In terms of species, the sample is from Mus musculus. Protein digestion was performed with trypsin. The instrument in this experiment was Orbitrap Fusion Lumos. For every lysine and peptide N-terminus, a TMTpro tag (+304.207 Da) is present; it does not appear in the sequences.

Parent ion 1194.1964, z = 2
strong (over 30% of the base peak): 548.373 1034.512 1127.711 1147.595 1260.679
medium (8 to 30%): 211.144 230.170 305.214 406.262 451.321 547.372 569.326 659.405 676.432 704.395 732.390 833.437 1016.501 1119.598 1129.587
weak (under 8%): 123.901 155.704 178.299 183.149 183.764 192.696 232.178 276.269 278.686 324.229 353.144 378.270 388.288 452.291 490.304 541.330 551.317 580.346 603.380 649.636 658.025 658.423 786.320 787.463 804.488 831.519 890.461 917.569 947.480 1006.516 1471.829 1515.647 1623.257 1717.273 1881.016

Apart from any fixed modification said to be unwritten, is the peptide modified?
Negative.

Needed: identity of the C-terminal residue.
Lysine, symbol K.

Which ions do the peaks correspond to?
451.321 = y1; 548.373 = y2; 676.432 = y3; 804.488 = y4; 917.569 = y5; 1127.711 = y7; 406.262 = b1; 569.326 = b2; 732.390 = b3; 833.437 = b4; 890.461 = b5; 947.480 = b6; 1034.512 = b7; 1147.595 = b8; 1260.679 = b9; 658.423 = y3-H2O; 659.405 = y3-NH3; 787.463 = y4-NH3; 551.317 = b2-H2O; 1016.501 = b7-H2O; 1129.587 = b8-H2O; 378.270 = a1; 541.330 = a2; 704.395 = a3; 1006.516 = a7; 1119.598 = a8; 183.149 = IP-CO internal; 211.144 = IP internal; 324.229 = LIP internal; 452.291 = PLLQ internal; 580.346 = PLLQQ internal; 305.214 = tag ion

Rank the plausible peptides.
TYYTGGSLIPLLQQPK
Reliability: 99%

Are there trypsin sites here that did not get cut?
No, none.